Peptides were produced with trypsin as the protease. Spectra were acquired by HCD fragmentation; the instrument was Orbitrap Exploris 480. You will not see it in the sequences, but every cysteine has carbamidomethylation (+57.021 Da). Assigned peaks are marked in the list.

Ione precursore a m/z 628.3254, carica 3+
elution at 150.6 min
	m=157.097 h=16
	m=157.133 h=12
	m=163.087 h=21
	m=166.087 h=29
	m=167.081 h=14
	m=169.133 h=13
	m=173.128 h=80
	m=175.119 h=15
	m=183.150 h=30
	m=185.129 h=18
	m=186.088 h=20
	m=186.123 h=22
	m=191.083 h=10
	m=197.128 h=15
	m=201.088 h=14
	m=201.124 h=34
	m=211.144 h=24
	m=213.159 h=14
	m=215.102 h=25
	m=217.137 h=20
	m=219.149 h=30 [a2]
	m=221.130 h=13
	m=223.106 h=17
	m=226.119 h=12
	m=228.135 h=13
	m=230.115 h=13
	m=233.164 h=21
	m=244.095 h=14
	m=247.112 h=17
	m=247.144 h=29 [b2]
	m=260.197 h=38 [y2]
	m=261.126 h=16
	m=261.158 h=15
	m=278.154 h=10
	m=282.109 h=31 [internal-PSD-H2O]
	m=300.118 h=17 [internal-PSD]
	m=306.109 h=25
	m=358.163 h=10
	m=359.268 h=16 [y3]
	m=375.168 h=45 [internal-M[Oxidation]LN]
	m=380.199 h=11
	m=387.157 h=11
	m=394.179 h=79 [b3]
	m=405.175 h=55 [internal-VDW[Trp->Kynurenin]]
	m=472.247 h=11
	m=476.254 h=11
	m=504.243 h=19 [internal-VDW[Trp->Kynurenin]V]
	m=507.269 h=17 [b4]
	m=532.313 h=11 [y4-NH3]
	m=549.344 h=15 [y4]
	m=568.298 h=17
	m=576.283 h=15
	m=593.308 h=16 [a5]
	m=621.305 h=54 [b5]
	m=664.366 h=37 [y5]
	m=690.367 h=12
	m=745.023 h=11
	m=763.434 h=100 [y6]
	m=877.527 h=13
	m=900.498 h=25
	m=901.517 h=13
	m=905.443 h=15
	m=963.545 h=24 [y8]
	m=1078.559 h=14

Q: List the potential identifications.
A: FVM[Oxidation]LNPSDSIVDW[Trp->Kynurenin]VLK - probable